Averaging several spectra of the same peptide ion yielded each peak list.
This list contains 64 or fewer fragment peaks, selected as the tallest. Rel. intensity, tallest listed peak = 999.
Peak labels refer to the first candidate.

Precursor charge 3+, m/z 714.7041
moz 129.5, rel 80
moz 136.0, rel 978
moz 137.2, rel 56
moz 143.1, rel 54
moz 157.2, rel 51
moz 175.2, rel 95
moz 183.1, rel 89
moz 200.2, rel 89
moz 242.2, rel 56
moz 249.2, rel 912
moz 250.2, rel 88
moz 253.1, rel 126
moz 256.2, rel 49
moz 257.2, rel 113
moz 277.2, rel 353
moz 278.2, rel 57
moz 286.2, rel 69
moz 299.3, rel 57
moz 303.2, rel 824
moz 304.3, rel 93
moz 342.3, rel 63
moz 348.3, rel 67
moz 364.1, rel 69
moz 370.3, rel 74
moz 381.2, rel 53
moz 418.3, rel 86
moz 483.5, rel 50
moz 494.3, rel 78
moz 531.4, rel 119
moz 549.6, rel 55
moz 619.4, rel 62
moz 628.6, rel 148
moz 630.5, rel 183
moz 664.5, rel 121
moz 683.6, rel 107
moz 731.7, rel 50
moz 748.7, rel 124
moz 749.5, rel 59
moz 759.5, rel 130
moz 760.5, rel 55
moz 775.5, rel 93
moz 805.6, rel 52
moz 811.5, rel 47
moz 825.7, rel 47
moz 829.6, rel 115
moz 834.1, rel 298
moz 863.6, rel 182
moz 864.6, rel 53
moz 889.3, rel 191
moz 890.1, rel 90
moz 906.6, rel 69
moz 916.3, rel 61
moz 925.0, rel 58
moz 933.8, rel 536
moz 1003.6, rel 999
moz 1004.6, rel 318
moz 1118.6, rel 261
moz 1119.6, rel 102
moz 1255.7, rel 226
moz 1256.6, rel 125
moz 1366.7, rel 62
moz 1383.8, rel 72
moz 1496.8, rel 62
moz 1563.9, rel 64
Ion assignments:
y1: 175.2
y2: 303.2
y3: 418.3
y4: 531.4
y5: 630.5
y7: 906.6
y8: 1003.6
y9: 1118.6
y10: 1255.7
y10(2+): 628.6
y12: 1496.8
y13(2+): 805.6
y14(2+): 834.1
y16(2+): 933.8
b2: 277.2
b3: 348.3
y1-H2O: 157.2
y2-NH3: 286.2
y15-H2O(2+): 889.3
a2: 249.2
b12-H2O(2+) or y11-H2O(2+): 683.6
y12(2+) or b13-NH3(2+): 748.7
y6 or b7: 759.5
Y immonium: 136.0
y8 iso1: 1004.6
y9 iso1: 1119.6
y10 iso1: 1256.6
Best hit: YLAQGILQHDPFEVLDQR (secure, 99%)
Mods: none; Source protein: Pyruvate, phosphate dikinase 2 (PPDK2, Q42368); Taxon: Zea mays; Residues the ladder does not order: Y1-L2, L7-Q8, F12-E13

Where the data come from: Sampled organism(s): Zea mays. Ion dissociation was performed by HCD. Fragment tolerance: 0.5 m/z.